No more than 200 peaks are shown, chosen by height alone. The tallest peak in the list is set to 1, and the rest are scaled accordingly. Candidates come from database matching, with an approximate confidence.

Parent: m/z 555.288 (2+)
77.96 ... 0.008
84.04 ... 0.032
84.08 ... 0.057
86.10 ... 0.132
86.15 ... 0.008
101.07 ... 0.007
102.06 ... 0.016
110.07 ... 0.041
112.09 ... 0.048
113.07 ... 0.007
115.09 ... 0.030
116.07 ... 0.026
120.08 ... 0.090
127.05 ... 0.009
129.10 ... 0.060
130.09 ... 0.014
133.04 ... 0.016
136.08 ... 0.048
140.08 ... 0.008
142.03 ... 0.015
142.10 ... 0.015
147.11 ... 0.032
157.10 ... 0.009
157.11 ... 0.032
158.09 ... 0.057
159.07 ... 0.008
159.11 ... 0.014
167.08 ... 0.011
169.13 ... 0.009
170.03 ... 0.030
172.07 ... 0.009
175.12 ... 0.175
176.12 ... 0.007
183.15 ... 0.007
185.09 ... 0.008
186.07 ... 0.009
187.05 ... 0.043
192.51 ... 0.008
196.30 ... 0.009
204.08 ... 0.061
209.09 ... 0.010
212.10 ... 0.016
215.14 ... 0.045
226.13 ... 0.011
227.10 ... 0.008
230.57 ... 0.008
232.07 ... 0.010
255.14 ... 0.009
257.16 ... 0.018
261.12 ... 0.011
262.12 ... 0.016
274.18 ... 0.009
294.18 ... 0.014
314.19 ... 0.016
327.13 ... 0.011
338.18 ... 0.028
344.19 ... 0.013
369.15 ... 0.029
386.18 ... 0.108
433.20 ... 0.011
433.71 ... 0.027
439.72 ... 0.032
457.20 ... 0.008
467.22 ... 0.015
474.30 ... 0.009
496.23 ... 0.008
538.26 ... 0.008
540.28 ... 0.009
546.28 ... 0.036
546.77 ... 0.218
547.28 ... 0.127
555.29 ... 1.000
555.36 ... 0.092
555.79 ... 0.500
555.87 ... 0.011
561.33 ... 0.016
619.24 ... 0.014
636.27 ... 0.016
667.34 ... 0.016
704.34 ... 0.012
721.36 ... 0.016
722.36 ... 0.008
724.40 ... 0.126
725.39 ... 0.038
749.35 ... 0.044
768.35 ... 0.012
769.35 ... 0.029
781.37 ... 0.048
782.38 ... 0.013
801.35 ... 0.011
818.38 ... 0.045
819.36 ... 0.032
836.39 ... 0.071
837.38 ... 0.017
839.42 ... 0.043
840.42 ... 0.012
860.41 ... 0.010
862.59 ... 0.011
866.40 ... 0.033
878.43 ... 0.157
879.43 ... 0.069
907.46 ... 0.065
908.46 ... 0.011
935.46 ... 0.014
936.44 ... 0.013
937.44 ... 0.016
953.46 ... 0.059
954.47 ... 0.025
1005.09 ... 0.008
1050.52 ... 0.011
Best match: RNDYSLSVR (99%)
Mods: none
Molecular formula: C46H76N16O16
Calculated monoisotopic mass: 1108.5625 Da
Backbone bonds with an ion: 8 of 8
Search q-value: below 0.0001
Protein match: Tyrosine-protein kinase (MEDL_67357, A0A8S3VDI7)
Species: Mytilus edulis
Measured neutral mass: 1108.561 Da
Fragment matches:
- 175.12: y1
- 274.18: y2
- 474.30: y4
- 561.33: y5
- 724.40: y6
- 839.42: y7
- 953.46: y8
- 386.18: b3
- 636.27: b5
- 749.35: b6
- 836.39: b7
- 935.46: b8
- 157.11: y1-H2O
- 158.09: y1-NH3
- 257.16: y2-NH3
- 344.19: y3-NH3
- 936.44: y8-NH3
- 369.15: b3-NH3
- 619.24: b5-NH3
- 818.38: b7-H2O
- 819.36: b7-NH3
- 721.36: a6
- 907.46: a8
- 546.28: prec-H2O²⁺
- 546.77: prec-NH3²⁺
- 555.29: prec²⁺
- 86.10: immonium L/I
- 112.09: immonium R-NH3
- 136.08: immonium Y
- 176.12: y1 13C
- 547.28: prec-NH3²⁺ 13C
- 555.79: prec²⁺ 13C
- 725.39: y6 13C
- 840.42: y7 13C
- 908.46: a8 13C
- 937.44: y8-NH3 13C
- 954.47: y8 13C

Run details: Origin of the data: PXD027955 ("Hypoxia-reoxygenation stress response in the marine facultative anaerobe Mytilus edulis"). Species: Mytilus edulis. The proteins were cleaved with trypsin. Instrument = Q Exactive.